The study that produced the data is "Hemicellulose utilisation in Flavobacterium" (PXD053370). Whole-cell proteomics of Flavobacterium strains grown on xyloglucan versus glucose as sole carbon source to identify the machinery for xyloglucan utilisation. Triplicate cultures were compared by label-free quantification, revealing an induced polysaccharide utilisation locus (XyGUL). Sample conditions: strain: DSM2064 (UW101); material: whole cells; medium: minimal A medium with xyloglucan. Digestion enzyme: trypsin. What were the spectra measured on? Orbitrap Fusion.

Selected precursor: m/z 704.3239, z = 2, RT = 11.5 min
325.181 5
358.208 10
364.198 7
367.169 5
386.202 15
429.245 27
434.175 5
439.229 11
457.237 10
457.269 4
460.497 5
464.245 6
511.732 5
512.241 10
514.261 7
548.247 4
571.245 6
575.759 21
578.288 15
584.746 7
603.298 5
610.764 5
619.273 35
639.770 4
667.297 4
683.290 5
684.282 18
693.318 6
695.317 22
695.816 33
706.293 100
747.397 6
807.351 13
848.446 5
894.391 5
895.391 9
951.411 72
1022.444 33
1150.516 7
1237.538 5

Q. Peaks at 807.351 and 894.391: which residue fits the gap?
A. Observed 87.040, residue mass 87.032, matched to serine (S).

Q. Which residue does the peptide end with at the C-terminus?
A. Arginine, i.e. R.

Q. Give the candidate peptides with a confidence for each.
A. GLSGAAGSNDGGTSTR
Estimated confidence: very strong

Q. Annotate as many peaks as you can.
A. a5 (358.208), b5 (386.202), a6 (429.245), b6-18 (439.229), b6 (457.237), y4 (464.245), y11^2+ (511.732), b7 (514.261), y13^2+ (575.759), y6 (578.288), y14-17^2+ (610.764), y14^2+ (619.273), y15-17^2+ (667.297), y7 (693.318), prec-18^2+ (695.317), prec-17^2+ (695.816), y8 (807.351), y9 (894.391), y10 (951.411), y11 (1022.444), y13 (1150.516), y14 (1237.538)

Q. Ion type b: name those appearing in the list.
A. b5, b6 and b7.

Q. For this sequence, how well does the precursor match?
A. theoretical_mz=704.3266; error=-3.8 ppm.